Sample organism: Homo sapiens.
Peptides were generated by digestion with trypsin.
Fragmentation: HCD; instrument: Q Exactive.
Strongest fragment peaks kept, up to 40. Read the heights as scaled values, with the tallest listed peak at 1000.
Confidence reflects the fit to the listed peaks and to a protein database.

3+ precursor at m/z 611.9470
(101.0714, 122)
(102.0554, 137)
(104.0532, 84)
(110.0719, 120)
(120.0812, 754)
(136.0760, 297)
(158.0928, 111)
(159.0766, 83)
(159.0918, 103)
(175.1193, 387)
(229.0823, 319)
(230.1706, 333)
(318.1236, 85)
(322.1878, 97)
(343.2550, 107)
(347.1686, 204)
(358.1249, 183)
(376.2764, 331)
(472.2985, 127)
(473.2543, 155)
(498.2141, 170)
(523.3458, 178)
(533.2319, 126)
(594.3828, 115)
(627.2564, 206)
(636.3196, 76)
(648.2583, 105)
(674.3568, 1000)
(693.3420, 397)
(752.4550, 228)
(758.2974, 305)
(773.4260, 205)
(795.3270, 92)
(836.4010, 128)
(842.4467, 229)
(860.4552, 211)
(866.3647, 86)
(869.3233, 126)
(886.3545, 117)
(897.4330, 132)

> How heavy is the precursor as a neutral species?
First m/z − 1.00728, then × 3: 1832.819 Da.

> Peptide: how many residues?
16 amino acid residues.

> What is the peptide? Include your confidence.
(+229.16)-GGEYGFGAAFDADGDR, probability 99%

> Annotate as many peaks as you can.
120.0812,F immonium
693.3420,b5
175.1193,y1
230.1706,intact tag
136.0760,Y immonium
347.1686,y3
473.2543,b3
102.0554,E immonium
897.4330,b7
533.2319,y5
158.0928,y1-NH3
648.2583,y6
795.3270,y7
866.3647,y8
636.3196,b4